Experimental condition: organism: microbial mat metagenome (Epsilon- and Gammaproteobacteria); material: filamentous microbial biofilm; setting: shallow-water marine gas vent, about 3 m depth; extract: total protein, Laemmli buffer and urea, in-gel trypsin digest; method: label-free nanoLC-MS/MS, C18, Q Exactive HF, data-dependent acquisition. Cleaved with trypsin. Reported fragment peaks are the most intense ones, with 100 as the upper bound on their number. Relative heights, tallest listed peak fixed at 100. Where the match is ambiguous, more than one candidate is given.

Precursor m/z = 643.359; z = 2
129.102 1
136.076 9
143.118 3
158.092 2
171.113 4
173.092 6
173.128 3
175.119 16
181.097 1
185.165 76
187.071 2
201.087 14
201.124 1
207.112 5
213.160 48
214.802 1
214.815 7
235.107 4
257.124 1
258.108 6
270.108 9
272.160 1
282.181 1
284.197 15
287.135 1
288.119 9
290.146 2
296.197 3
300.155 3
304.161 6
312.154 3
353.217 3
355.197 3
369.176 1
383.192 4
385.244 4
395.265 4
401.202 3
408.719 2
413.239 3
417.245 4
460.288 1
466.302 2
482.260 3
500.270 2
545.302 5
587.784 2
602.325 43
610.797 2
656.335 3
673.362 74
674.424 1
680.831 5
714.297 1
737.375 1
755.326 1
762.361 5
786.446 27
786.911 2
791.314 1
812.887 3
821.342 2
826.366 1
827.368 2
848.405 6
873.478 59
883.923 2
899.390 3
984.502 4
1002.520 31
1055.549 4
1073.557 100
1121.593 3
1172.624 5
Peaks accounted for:
internal-VA-CO: 143.118
y1-NH3+: 158.092
internal-VA: 171.113
internal-AE-CO: 173.092
internal-SI-CO: 173.128
y1+: 175.119
a2+: 185.165
internal-AE: 201.087
internal-SI: 201.124
b2+: 213.160
internal-AGQ: 257.124
internal-AES-H2O: 270.108
internal-SIA: 272.160
b3+: 284.197
y2-NH3+: 287.135
internal-AES: 288.119
internal-VAE: 300.155
y2+: 304.161
a4+: 385.244
internal-AESI: 401.202
b4+: 413.239
y3+: 417.245
b5-H2O+: 482.260
b5+: 500.270
y4+: 545.302
y5+: 602.325
y6-NH3+: 656.335
y6+: 673.362
y7+: 786.446
y8+: 873.478
y9-H2O+: 984.502
y9+: 1002.520
y10-H2O+: 1055.549
y10+: 1073.557
y11+: 1172.624
Top hit: LVAESIAGQLER
Est. probability: 99%
Modifications: none
Formula: C55H96N16O19
Monoisotopic mass: 1284.7038 Da
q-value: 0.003
Specificity: one end was not made by the enzyme
Order taken from the database: none